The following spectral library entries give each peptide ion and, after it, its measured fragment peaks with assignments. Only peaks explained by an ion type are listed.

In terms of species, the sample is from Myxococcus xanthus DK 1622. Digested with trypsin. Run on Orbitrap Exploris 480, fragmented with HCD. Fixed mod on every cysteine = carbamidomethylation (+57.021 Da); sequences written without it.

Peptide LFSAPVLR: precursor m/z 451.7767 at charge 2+
	261.160  13% b2
	271.176  2% y2-NH3
	330.183  4% b3-H2O
	348.194  3% b3
	386.231  2% y7-H2O(2+)
	401.219  2% b4-H2O
	442.768  2% prec-H2O(2+)
	467.297  4% y4-NH3
	484.325  28% y4
	555.365  9% y5
	642.395  100% y6
	771.455  4% y7-H2O
	789.463  21% y7
Probability: 0.99